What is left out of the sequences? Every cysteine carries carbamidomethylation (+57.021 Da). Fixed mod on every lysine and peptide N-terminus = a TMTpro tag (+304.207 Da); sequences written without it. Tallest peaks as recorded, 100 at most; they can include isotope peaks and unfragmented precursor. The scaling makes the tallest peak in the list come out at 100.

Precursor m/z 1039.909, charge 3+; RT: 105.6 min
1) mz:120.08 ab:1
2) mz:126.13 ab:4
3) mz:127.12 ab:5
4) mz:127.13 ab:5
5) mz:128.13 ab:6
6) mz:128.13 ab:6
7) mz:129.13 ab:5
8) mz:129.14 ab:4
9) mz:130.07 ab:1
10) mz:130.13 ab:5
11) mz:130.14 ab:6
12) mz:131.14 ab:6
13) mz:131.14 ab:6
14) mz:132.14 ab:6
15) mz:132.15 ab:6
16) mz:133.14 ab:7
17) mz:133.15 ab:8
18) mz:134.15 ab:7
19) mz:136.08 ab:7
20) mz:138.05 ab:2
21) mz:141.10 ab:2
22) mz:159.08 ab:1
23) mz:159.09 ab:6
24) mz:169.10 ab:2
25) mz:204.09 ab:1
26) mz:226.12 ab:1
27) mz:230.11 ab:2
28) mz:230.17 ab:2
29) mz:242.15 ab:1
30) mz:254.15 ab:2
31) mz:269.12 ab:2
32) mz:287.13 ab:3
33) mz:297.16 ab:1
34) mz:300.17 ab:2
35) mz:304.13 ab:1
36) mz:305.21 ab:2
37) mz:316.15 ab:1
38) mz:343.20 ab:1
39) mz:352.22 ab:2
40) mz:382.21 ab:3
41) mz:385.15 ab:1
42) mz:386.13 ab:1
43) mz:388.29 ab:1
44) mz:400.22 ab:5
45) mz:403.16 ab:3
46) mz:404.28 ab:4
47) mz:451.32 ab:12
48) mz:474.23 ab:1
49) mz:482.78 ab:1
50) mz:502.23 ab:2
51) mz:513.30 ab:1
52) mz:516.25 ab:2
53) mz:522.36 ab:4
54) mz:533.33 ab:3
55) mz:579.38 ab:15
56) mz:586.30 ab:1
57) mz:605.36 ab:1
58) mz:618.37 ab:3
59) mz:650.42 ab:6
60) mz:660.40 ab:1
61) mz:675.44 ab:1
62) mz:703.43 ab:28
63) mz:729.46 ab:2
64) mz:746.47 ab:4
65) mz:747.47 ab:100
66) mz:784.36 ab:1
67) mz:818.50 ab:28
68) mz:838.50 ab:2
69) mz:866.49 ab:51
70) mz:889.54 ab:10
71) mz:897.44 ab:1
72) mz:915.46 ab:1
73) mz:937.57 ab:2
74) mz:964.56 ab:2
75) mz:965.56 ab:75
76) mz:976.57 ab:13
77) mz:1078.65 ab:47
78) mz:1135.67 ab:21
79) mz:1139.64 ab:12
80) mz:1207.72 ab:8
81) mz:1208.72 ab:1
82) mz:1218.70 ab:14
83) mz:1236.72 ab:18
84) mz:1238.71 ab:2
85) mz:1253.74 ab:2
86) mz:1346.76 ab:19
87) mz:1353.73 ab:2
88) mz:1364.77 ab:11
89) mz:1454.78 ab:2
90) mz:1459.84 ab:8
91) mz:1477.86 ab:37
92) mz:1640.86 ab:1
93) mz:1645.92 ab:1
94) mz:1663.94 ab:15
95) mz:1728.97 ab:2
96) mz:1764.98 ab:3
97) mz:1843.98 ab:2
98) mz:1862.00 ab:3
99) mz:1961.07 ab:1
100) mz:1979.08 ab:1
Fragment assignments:
ion	m/z
reporter ion	126.13
reporter ion	127.12
reporter ion	127.13
reporter ion	128.13
reporter ion	128.13
reporter ion	129.13
reporter ion	129.14
reporter ion	130.13
reporter ion	130.14
reporter ion	131.14
reporter ion	131.14
reporter ion	132.14
reporter ion	132.15
reporter ion	133.14
reporter ion	133.15
reporter ion	134.15
immonium Y	136.08
internal AP-CO	141.10
internal GT	159.08
immonium W	159.09
internal AP	169.10
internal PAG	226.12
internal TQ	230.11
internal QL	242.15
internal GTQ-H2O	269.12
internal GTQ	287.13
internal APAG	297.16
internal LW	300.17
intact tag	305.21
internal TDV	316.15
internal TQL	343.20
internal WTD-H2O	385.15
internal LGTQ	400.22
internal WTD	403.16
b1	404.28
y1	451.32
internal WTDV	502.23
internal LWTD	516.25
y2	522.36
b2	533.33
y3	579.38
y4	650.42
a4	675.44
b4	703.43
y5	747.47
y6	818.50
a5	838.50
b5	866.49
y7	889.54
a6	937.57
b6	965.56
y8	976.57
b7	1078.65
b8	1135.67
y9	1139.64
a9	1208.72
b9-H2O	1218.70
b9	1236.72
y10	1238.71
b10-H2O	1346.76
y11	1353.73
b10	1364.77
y12	1454.78
b11-H2O	1459.84
b11	1477.86
y13	1640.86
b12-H2O	1645.92
b12	1663.94
b13	1764.98
b14-H2O	1862.00
b15-H2O	1961.07
b15	1979.08
Likeliest peptide: VEAVYVLGTQLWTDVYSAAPAGAK (0.99)
PTMs: only the fixed ones
Molecular formula: C132[13C]14H227N29[15N]4O41
Monoisotopic mass: 3116.7043 Da
Explained intensity: 93%
Backbone bonds with an ion: 22 of 23
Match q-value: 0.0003
Observed mass: 3116.705 Da
Order not shown by the fragments: A3-V4

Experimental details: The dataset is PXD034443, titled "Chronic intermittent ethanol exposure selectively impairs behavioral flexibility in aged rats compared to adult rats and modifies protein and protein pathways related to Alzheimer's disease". Sampled organism(s): Rattus norvegicus. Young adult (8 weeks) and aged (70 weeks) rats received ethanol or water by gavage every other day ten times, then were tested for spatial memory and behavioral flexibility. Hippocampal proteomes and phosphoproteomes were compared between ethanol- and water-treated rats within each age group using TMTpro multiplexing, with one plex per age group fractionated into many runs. The proteins underwent trypsin digestion. The peptides were measured on Q Exactive HF.